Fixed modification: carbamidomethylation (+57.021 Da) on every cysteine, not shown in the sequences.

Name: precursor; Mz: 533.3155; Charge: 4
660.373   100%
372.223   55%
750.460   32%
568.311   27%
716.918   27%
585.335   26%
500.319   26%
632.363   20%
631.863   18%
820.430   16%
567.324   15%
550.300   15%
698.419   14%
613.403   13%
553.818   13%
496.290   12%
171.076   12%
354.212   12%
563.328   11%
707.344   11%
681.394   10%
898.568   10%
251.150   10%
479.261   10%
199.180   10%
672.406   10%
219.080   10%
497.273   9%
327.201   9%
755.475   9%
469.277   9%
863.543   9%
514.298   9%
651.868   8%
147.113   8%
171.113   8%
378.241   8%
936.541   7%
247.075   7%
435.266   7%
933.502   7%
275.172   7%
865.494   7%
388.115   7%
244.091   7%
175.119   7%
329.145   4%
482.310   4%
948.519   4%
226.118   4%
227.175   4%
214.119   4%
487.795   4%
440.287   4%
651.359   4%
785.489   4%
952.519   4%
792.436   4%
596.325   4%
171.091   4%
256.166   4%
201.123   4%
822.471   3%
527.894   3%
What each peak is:
y1: 147.113
LG internal: 171.113
IL-CO internal: 199.180
y2-NH3: 201.123
AAA internal: 214.119
PGA internal: 226.118
IL internal: 227.175
DQ internal: 244.091
IH internal: 251.150
LAA internal: 256.166
y3: 275.172
LAAA internal: 327.201
GGVD internal: 329.145
b3-H2O: 354.212
b3: 372.223
y9-NH3++: 487.795
b5-H2O: 496.290
b5-NH3: 497.273
y5: 500.319
b5: 514.298
y10++: 553.818
y17+++: 563.328
b6-H2O: 567.324
b6-NH3: 568.311
b6: 585.335
y6: 613.403
y12++: 631.863
y12++ isotope: 632.363
y13++: 660.373
b7-NH3: 681.394
b7: 698.419
y14++: 716.918
y7: 750.460
y8: 863.543
ID: (carb)-SKLAAAILGGVDQIHIKPGAK
Reliability: firm
Formula: C95H164N28O27
Monoisotopic mass: 2129.2321 Da
Mass error: +0.4 ppm
Taxon: Homo sapiens
Measured neutral mass: 2129.233 Da
Stretches of unproven order: S1-L3, G10-V11, D12-Q13, K17-P18, G19-A20

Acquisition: In terms of species, the sample is from Homo sapiens. The sample: strain: LoVo. Protease: trypsin. Fragmentation technique: HCD.